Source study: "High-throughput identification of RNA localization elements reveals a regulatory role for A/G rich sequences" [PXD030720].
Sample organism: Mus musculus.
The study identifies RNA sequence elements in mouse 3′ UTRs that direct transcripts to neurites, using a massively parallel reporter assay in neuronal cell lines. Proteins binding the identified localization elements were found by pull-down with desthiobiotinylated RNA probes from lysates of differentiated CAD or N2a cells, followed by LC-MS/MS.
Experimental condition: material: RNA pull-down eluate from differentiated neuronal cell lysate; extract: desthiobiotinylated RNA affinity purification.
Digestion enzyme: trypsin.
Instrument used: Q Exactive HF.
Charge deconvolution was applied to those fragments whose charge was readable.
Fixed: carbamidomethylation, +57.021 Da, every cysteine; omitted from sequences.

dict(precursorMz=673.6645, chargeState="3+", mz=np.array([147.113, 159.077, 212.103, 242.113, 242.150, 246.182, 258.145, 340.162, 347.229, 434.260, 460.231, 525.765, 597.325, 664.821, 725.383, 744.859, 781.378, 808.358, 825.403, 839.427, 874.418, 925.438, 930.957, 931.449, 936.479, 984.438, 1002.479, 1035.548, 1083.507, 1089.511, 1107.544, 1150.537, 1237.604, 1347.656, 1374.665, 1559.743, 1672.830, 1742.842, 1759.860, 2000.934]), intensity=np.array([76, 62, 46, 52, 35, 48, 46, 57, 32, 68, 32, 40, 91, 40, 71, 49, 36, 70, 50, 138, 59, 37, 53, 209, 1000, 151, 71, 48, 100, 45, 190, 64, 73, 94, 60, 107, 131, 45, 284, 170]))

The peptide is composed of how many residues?
Its length is 19 residues.

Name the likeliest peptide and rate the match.
ASTSLANHSDVPNQYSTVK (confidence 0.99)

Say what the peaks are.
936.479 y8
1759.860 y16
984.438 b10
839.427 y7
1672.830 y15
1559.743 y14
1083.507 b11
597.325 y5
147.113 y1
1237.604 y11
725.383 y6
434.260 y4
159.077 b2
1374.665 y12
340.162 int(PNQ)
930.957 y17(2+)
242.113 b3-H2O
744.859 y13(2+)
1035.548 y9
246.182 y2
212.103 int(PN)
1742.842 y16-NH3
347.229 y3
460.231 y8-NH3(2+)

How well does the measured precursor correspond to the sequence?
The calculated m/z comes out at 673.6641, for an error of +0.6 ppm.

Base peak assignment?
m/z 936.479 = y8; the last 8 residues (PNQYSTVK), charge 1+.